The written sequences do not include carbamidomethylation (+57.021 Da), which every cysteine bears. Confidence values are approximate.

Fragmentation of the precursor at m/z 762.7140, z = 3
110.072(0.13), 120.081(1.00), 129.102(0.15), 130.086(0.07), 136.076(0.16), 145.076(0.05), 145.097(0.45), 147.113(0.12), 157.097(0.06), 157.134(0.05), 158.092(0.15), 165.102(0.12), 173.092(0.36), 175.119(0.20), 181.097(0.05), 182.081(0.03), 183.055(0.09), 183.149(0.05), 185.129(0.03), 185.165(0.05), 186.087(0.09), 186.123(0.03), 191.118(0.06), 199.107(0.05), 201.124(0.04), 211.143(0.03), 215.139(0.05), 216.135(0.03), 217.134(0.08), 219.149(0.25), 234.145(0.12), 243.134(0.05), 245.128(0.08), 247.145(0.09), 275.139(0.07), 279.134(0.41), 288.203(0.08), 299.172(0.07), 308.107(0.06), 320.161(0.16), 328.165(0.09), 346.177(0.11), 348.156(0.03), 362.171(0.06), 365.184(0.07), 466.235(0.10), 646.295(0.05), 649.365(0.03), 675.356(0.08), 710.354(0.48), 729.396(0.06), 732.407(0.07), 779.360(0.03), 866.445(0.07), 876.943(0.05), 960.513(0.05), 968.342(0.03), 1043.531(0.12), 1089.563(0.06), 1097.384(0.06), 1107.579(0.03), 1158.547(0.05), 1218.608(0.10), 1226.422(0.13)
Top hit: TAFVDPTFHYLQGVPFTMSK
Conf.: confident, 99%
Other possibilities: none found
Modifications: none
Cleavages seen: 10 of 19
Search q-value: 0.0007
Order not shown by the fragments: T1-A2, V4-D5, P6-Y10, L11-Q12, G13-V14, P15-F16
Marked peaks:
110.072(0.13) <immonium H>, 120.081(1.00) <immonium F>, 129.102(0.15) <y1-H2O+>, 130.086(0.07) <y1-NH3+>, 136.076(0.16) <immonium Y>, 145.076(0.05) <n/a>, 145.097(0.45) <a2+>, 147.113(0.12) <y1+>, 157.097(0.06) <internal GV>, 157.134(0.05) <n/a>, 158.092(0.15) <internal QG-CO>, 165.102(0.12) <n/a>, 173.092(0.36) <b2+>, 175.119(0.20) <n/a>, 181.097(0.05) <internal PT-H2O>, 182.081(0.03) <n/a>, 183.055(0.09) <n/a>, 183.149(0.05) <n/a>, 185.129(0.03) <n/a>, 185.165(0.05) <n/a>, 186.087(0.09) <internal QG>, 186.123(0.03) <n/a>, 191.118(0.06) <n/a>, 199.107(0.05) <internal PT>, 201.124(0.04) <n/a>, 211.143(0.03) <n/a>, 215.139(0.05) <n/a>, 216.135(0.03) <y2-H2O+>, 217.134(0.08) <internal PF-CO>, 219.149(0.25) <internal FV-CO>, 234.145(0.12) <y2+>, 243.134(0.05) <n/a>, 245.128(0.08) <internal PF>, 247.145(0.09) <internal FV>, 275.139(0.07) <n/a>, 279.134(0.41) <n/a>, 288.203(0.08) <n/a>, 299.172(0.07) <internal LQG>, 308.107(0.06) <n/a>, 320.161(0.16) <b3+>, 328.165(0.09) <internal PTF-H2O>, 346.177(0.11) <internal PTF>, 348.156(0.03) <y3-NH3+>, 362.171(0.06) <internal FVD>, 365.184(0.07) <y3+>, 466.235(0.10) <y4+>, 646.295(0.05) <internal PTFHY>, 649.365(0.03) <n/a>, 675.356(0.08) <n/a>, 710.354(0.48) <y6+>, 729.396(0.06) <n/a>, 732.407(0.07) <n/a>, 779.360(0.03) <n/a>, 866.445(0.07) <y8+>, 876.943(0.05) <y15++>, 960.513(0.05) <n/a>, 968.342(0.03) <n/a>, 1043.531(0.12) <n/a>, 1089.563(0.06) <n/a>, 1097.384(0.06) <n/a>, 1107.579(0.03) <y10+>, 1158.547(0.05) <n/a>, 1218.608(0.10) <n/a>, 1226.422(0.13) <n/a>

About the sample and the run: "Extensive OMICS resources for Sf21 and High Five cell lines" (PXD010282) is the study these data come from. Organisms in this study: Spodoptera frugiperda and Trichoplusia ni. Recorded for this sample: strain: Sf21; material: cells; extract: tryptic peptides, high pH reversed-phase prefractionated; method: MaxQuant Andromeda peak list, HCD FTMS. The digest was prepared with trypsin. Fragments with a clear isotope pattern were recalculated as singly charged ions.